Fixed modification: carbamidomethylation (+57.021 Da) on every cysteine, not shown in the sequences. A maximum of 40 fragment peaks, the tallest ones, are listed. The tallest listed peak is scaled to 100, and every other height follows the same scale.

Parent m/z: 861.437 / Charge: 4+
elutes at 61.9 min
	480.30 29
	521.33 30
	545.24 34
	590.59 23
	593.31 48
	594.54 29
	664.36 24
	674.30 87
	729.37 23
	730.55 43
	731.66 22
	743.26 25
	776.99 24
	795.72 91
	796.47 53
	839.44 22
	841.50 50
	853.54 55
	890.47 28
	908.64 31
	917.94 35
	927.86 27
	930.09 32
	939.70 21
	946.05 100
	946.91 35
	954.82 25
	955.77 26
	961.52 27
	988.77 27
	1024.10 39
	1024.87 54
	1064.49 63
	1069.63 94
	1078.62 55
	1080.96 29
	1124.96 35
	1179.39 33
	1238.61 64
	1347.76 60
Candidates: {"IPSIFVWTHDSIGVGEDGPTHQPIEHLAAYR": "90%"}
Share of listed intensity explained: 43% | Cleavages seen: 11 of 30 | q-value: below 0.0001 | Species: Cutibacterium granulosum | Neutral mass: 3441.719 Da | Order not shown by the fragments: I1-P2, S3-S11, E16-D17, G18-Q22, P23-E25, A28-R31
Ions assigned: {"480.30": "y4", "593.31": "y5", "664.36": "y18+++", "730.55": "y6", "731.66": "y6 isotope", "776.99": "b14++", "795.72": "y14++", "917.94": "y16++", "927.86": "b17++", "946.05": "y17++", "955.77": "b18++ or y8-NH3", "988.77": "b27+++", "1024.10": "y19++", "1069.63": "y9", "1078.62": "y29+++", "1080.96": "y20++"}

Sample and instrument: Organism: Cutibacterium granulosum DSM 20700. Proteolysis was carried out with trypsin. Tandem mass spectra were obtained on Orbitrap Fusion Lumos by means of CID fragmentation. Fragments were measured at unit resolution, so match them within 0.5 m/z.